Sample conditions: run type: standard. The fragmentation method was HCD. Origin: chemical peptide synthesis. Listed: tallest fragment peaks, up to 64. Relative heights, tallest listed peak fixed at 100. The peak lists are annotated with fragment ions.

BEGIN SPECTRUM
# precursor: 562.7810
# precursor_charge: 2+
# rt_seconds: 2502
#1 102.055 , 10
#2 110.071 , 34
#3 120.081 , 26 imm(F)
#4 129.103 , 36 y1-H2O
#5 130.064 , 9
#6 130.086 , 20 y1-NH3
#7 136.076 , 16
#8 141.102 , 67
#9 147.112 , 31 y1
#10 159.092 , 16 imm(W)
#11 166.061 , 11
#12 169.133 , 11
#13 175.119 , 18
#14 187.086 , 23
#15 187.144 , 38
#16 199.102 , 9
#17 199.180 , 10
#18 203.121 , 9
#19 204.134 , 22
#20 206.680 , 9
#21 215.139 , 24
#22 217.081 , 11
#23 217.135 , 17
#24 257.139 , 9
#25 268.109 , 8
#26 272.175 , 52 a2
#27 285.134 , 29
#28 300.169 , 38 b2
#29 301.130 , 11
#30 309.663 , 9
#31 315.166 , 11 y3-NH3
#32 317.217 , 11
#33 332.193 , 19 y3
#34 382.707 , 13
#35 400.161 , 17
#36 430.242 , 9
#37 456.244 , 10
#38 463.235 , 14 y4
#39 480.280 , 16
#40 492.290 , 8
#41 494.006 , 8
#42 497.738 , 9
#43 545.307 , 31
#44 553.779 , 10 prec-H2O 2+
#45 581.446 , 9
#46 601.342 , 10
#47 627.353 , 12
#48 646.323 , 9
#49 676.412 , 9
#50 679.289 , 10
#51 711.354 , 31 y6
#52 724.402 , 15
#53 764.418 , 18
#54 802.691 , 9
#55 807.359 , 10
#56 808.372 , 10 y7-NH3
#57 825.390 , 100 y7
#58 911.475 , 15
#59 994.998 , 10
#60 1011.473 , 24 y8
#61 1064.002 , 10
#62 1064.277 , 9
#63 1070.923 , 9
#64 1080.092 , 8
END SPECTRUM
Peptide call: LWNFTMNAK
Match confidence: confident
Calculated monoisotopic mass: 1123.5485 Da
Backbone bonds with an ion: 6 of 8
Neutral mass: 1123.547 Da
Residues the ladder does not order: F4-T5, N7-A8